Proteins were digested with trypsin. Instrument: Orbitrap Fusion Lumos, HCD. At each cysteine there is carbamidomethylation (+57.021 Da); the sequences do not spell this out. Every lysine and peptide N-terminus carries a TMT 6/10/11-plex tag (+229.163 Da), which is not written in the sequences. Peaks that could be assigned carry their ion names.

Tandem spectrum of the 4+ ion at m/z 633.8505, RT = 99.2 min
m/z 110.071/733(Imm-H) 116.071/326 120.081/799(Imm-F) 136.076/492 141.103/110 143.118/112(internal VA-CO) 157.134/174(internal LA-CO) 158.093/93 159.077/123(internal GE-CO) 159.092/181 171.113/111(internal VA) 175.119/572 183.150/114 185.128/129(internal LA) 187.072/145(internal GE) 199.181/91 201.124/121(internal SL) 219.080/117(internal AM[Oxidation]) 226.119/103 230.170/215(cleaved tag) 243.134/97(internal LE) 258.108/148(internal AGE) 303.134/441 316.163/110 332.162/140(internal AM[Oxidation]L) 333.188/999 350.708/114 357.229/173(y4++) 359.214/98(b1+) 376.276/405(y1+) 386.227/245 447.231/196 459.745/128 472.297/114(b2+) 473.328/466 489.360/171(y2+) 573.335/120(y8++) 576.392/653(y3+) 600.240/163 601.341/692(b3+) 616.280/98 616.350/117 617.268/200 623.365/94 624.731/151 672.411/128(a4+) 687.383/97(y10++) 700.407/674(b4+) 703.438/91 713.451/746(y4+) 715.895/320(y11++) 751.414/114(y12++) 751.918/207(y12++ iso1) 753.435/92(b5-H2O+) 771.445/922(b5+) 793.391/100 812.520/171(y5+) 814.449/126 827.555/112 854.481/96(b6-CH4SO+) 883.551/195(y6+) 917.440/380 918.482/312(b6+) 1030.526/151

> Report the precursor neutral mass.
2531.373 Da, found by subtracting 1.00728 from the m/z and multiplying the difference by 4.

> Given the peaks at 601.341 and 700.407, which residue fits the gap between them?
Gap: 99.066 | Match: valine (V) | Residue mass: 99.068

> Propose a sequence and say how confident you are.
ELEVAM[Oxidation]LAGEVDFAVHSLK
ID confidence: near certain
Not ruled out: none found